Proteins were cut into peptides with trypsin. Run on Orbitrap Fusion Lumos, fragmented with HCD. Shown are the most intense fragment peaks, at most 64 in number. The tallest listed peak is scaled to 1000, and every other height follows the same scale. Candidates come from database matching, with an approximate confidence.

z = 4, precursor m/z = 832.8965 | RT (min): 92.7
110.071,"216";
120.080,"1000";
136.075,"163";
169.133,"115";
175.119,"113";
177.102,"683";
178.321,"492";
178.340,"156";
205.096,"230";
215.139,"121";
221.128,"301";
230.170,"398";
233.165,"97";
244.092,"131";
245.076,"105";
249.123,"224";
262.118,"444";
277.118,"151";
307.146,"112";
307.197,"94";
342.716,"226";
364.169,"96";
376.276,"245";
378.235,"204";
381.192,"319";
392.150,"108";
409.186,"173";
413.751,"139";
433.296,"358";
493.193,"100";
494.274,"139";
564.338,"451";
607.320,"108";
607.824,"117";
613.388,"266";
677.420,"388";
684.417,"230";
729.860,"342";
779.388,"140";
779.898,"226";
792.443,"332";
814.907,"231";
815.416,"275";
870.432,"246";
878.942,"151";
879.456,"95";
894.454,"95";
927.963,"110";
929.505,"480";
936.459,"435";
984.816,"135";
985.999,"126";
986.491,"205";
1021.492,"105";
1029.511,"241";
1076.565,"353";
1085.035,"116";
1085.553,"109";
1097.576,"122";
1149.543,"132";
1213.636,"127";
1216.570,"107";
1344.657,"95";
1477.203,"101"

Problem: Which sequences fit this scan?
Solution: GFGFITFEDEQSVDQAVNMHFHDIMGK(+229.16)
ID confidence: confident

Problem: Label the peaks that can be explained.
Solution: 376.28 is y1, 433.30 is y2, 564.34 is y3, 677.42 is y4, 792.44 is y5, 929.51 is y6, 1076.57 is y7, 1213.64 is y8, 607.32 is y8^2+, 1344.66 is y9, 729.86 is y10^2+, 779.39 is y11^2+, 814.91 is y12^2+, 878.94 is y13^2+, 936.46 is y14^2+, 986.00 is y15^2+, 1029.51 is y16^2+, 205.10 is b2, 262.12 is b3, 409.19 is b4, 870.43 is y13-NH3^2+, 927.96 is y14-NH3^2+, 1085.04 is y17-NH3^2+, 1149.54 is y18-NH3^2+, 177.10 is a2, 381.19 is a4, 215.14 is int IT, 221.13 is int TF-CO, 244.09 is int DQ, 245.08 is int ED, 249.12 is int TF, 277.12 is int FE, 493.19 is int TFED, 110.07 is imm H, 120.08 is imm F, 230.17 is cleaved tag, 607.82 is y8^2+ isotope, 815.42 is y12^2+ isotope, 986.49 is y15^2+ isotope